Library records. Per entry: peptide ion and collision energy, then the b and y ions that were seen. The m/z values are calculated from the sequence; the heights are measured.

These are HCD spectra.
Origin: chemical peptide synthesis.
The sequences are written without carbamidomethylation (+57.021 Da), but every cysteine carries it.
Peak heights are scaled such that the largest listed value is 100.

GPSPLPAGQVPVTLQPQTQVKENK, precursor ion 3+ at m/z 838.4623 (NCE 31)
131.081 , 1 y2^2
147.113 , 5 y1
155.081 , 24 b2
242.114 , 29 b3
261.156 , 17 y2
339.166 , 16 b4
390.198 , 11 y3
423.738 , 2 y7^2
452.250 , 50 b5
487.767 , 2 y8^2
518.293 , 21 y4
536.293 , 58 y9^2
549.303 , 3 b6
600.323 , 3 y10^2
617.362 , 10 y5
620.340 , 6 b7
656.865 , 2 y11^2
677.362 , 3 b8
707.388 , 4 y12^2
745.420 , 5 y6
805.449 , 30 y14^2
846.468 , 17 y7
854.983 , 5 y15^2
904.489 , 31 b10
947.523 , 6 y17^2
974.527 , 7 y8
983.042 , 2 y18^2
1001.541 , 1 b11
1031.568 , 39 y19^2
1071.579 , 100 y9
1088.110 , 2 y20^2
1100.610 , 10 b12
1136.637 , 5 y21^2
1180.153 , 3 y22^2
1199.638 , 9 y10
1201.658 , 11 b13
1312.722 , 6 y11
1314.742 , 6 b14
1413.770 , 7 y12
1442.800 , 4 b15
1512.838 , 1 y13
1609.891 , 23 y14
1708.959 , 1 y15

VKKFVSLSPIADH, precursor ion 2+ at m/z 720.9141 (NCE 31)
156.077 , 86 y1
228.171 , 47 b2
271.104 , 41 y2
342.141 , 39 y3
356.266 , 24 b3
455.225 , 3 y4
503.334 , 49 b4
552.278 , 69 y5
602.402 , 33 b5
607.332 , 100 y11^2
639.310 , 49 y6
643.379 , 3 b12^2
671.380 , 37 y12^2
689.434 , 9 b6
752.394 , 20 y7
802.519 , 16 b7
839.426 , 82 y8
889.551 , 16 b8
938.494 , 63 y9
1085.563 , 67 y10
1099.687 , 7 b10
1170.724 , 7 b11
1213.658 , 32 y11
1285.751 , 19 b12

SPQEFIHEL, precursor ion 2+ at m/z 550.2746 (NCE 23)
132.102 , 3 y1
185.092 , 26 b2
261.145 , 7 y2
313.151 , 6 b3
329.682 , 3 y5^2
398.203 , 31 y3
420.206 , 13 b7^2
442.193 , 17 b4
458.232 , 27 y7^2
484.727 , 51 b8^2
506.759 , 100 y8^2
511.287 , 15 y4
589.262 , 10 b5
658.356 , 28 y5
702.346 , 12 b6
787.398 , 34 y6
839.405 , 13 b7
915.457 , 34 y7
968.447 , 2 b8
1012.510 , 1 y8

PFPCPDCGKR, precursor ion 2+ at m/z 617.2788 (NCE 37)
175.119 , 59 y1
245.128 , 11 b2
446.692 , 9 y7^2
495.218 , 23 y8^2
520.266 , 32 y4
732.346 , 100 y6
892.376 , 12 y7
989.429 , 77 y8
1136.498 , 8 y9

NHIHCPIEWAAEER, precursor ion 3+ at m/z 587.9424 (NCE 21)
175.119 , 6 y1
252.109 , 11 b2
304.162 , 12 y2
331.645 , 17 b5^2
365.193 , 3 b3
380.171 , 11 b6^2
381.182 , 20 y6^2
433.204 , 13 y3
436.713 , 76 b7^2
445.704 , 2 y7^2
501.235 , 100 b8^2
502.246 , 35 y8^2
504.241 , 60 y4
550.772 , 37 y9^2
575.278 , 63 y5
594.274 , 56 b9^2
629.793 , 53 b10^2
630.788 , 28 y10^2
662.283 , 26 b5
665.311 , 11 b11^2
699.317 , 2 y11^2
729.833 , 7 b12^2
755.859 , 14 y12^2
761.358 , 70 y6
824.388 , 2 y13^2
872.420 , 11 b7
890.400 , 72 y7
1001.462 , 21 b8
1003.484 , 18 y8
1100.537 , 10 y9

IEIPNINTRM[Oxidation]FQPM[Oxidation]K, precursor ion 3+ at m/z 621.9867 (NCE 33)
147.113 , 5 y1
243.134 , 100 b2
294.148 , 3 y2
356.218 , 4 b3
391.201 , 30 y3
519.260 , 1 y4
592.781 , 2 y9^2
649.323 , 3 y10^2
666.328 , 1 y5
706.345 , 7 y11^2
737.380 , 1 b12^2
754.871 , 62 y12^2
811.413 , 12 y13^2
813.363 , 1 y6
875.934 , 3 y14^2
969.464 , 1 y7
1070.512 , 1 y8
1184.555 , 2 y9
1297.639 , 1 y10
1411.682 , 1 y11
1508.735 , 1 y12

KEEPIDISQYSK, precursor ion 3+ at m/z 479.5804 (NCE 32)
147.113 , 36 y1
199.108 , 3 y3^2
234.145 , 26 y2
258.145 , 11 b2
387.187 , 38 b3
397.208 , 36 y3
484.240 , 48 b4
525.267 , 11 y4
597.324 , 15 b5
612.299 , 100 y5
712.351 , 69 b6
725.383 , 19 y6
825.435 , 5 b7
840.410 , 35 y7

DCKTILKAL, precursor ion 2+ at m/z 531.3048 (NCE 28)
132.102 , 24 y1
203.139 , 54 y2
276.065 , 38 b2
331.234 , 34 y3
393.776 , 12 y7^2
404.160 , 10 b3
430.239 , 17 b7^2
444.318 , 19 y4
465.758 , 77 b8^2
473.791 , 100 y8^2
505.208 , 16 b4
557.402 , 12 y5
618.292 , 23 b5
658.450 , 41 y6
731.376 , 53 b6
786.545 , 32 y7
859.471 , 24 b7

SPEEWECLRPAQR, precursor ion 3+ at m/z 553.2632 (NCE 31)
175.119 , 9 y1
185.092 , 20 b2
303.178 , 1 y2
314.135 , 8 b3
314.188 , 2 y5^2
370.730 , 2 y6^2
443.177 , 5 b4
450.745 , 13 y7^2
471.267 , 9 y4
515.267 , 26 y8^2
594.261 , 1 b9^2
608.306 , 62 y9^2
629.257 , 1 b5
672.828 , 75 y10^2
737.349 , 100 y11^2
742.335 , 3 b12^2
785.875 , 11 y12^2

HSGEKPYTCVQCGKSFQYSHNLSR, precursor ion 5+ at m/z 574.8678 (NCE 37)
175.119 , 34 y1
225.098 , 23 b2
262.151 , 22 y2
313.672 , 27 y5^2
357.188 , 16 y6^2
375.235 , 37 y3
411.162 , 8 b4
489.278 , 100 y4
530.729 , 12 b9^2
539.257 , 11 b5
576.283 , 10 y9^2
580.264 , 10 b10^2
619.799 , 19 y10^2
626.337 , 62 y5
644.293 , 7 b11^2
712.357 , 21 y12^2
713.369 , 69 y6
792.373 , 21 y13^2
876.432 , 61 y7
905.936 , 8 y15^2
985.952 , 9 y16^2
1004.491 , 27 y8
1151.559 , 12 y9
1238.591 , 28 y10
1583.738 , 8 y13

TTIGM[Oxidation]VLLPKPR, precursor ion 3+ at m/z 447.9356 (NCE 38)
200.637 , 1 y3^2
203.103 , 14 b2
249.163 , 7 y4^2
272.172 , 30 y2
305.705 , 2 y5^2
400.267 , 25 y3
411.782 , 3 y7^2
497.319 , 100 y4
513.810 , 5 y9^2
610.404 , 43 y5
723.488 , 43 y6
822.556 , 26 y7
1026.613 , 1 y9